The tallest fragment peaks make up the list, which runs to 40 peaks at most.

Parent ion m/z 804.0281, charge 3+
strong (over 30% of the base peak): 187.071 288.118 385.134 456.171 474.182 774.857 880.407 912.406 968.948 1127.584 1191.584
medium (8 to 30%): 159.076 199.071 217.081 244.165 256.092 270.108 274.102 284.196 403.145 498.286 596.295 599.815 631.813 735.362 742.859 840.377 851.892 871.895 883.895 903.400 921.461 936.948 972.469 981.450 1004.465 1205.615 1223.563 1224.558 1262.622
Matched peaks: {"244.165": "y2+ +PK", "981.450": "y8+", "1191.584": "y10+ +PL", "596.295": "y10++", "1262.622": "y11+ +A", "631.813": "y11++", "774.857": "y14++ +GND", "840.377": "y15++ +M", "883.895": "y16++ +S", "912.406": "y17++ +G", "968.948": "y18++ +L", "1004.465": "y19++ +A", "187.071": "b2+ +DA", "274.102": "b3+ +S", "403.145": "b4+ +E", "474.182": "b5+ +A", "1127.584": "y10-CH4SO+", "599.815": "y11-CH4SO++", "742.859": "y14-CH4SO++", "851.892": "y16-CH4SO++", "880.407": "y17-CH4SO++", "903.400": "y17-H2O++", "936.948": "y18-CH4SO++", "972.469": "y19-CH4SO++", "256.092": "b3-H2O+", "385.134": "b4-H2O+", "456.171": "b5-H2O+", "159.076": "a2+", "199.071": "int. SE-H2O", "217.081": "int. SE", "270.108": "int. ASE-H2O", "288.118": "int. ASE"}
Peptide call: DASEALGSMGNDAPLAM(+15.99)M(+15.99)SERPK, 99%
Mods: oxidation on M17 and oxidation on M18
Molecular formula: C96H160N28O38S3
Error: +0.6 ppm
Matched intensity: 90%

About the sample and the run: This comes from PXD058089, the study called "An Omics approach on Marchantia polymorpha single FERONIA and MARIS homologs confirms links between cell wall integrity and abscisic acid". Taxonomy: Marchantia polymorpha. Sample conditions: run type: fraction series; material: thallus with rhizoids; pooled conditions: Tak-1, Tak-2, Mpfer-1, Mpmri-1; extract: strong cation exchange fractionation; fraction: SCX fraction 5. enzyme=trypsin. Instrument: Q Exactive Plus; fragmentation: HCD.